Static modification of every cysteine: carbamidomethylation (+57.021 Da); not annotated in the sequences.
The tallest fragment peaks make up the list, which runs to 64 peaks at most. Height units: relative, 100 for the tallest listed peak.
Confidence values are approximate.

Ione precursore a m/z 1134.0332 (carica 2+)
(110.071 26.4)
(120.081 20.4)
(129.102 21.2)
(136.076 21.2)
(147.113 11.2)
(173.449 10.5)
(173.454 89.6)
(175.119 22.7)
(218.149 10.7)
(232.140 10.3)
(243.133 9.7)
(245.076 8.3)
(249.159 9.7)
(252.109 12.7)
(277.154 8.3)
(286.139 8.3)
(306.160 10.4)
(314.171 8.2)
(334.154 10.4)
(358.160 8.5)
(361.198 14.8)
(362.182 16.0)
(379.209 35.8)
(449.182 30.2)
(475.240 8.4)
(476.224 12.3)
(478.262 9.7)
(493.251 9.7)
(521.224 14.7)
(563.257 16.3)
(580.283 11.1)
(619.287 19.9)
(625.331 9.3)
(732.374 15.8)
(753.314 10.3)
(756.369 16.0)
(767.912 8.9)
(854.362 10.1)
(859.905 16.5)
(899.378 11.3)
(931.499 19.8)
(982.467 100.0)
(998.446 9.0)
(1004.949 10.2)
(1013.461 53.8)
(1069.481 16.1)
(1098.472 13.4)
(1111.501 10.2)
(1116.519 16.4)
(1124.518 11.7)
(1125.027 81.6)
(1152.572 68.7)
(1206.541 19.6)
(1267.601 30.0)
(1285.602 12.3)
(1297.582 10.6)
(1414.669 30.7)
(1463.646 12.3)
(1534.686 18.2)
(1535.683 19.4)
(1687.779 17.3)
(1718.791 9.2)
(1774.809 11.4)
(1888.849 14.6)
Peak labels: 110.071 is H immonium | 120.081 is F immonium | 175.119 is y1 | 252.109 is int. HN | 286.139 is int. DGL | 361.198 is b3-H2O | 362.182 is b3-NH3 | 379.209 is b3 | 475.240 is b4-H2O | 476.224 is b4-NH3 | 478.262 is y4 | 493.251 is b4 | 563.257 is b5-NH3 | 580.283 is b5 | 625.331 is y5 | 756.369 is y6 | 982.467 is y8 | 1004.949 is y17-NH3 2+ | 1013.461 is y17 2+ | 1098.472 is b9-NH3 | 1125.027 is prec-H2O 2+ | 1152.572 is y10 | 1267.601 is y11 | 1285.602 is b11 | 1414.669 is y12 | 1687.779 is y14 | 1774.809 is y15 | 1888.849 is y16
Call: QLHNSCLFDGLPEMFTTTR - secure
Monoisotopic mass: 2266.0511 Da; Mass error: +0.3 ppm; Matched intensity: 55%; Backbone bonds with an ion: 12 of 18; Protein's organism: Sulfurospirillum multivorans; Precursor neutral mass: 2266.052 Da; Order taken from the database: Q1-L2, C6-L7, G10-L11, P12-E13

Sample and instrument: Organisms in this study: Sulfurospirillum multivorans and Sulfurospirillum cavolei NBRC 109482. Conditions of this sample: material: cells; extract: crude extract, short SDS gel cleanup. Proteins were proteolysed with trypsin. Spectra were acquired by HCD fragmentation; the instrument was Orbitrap Fusion.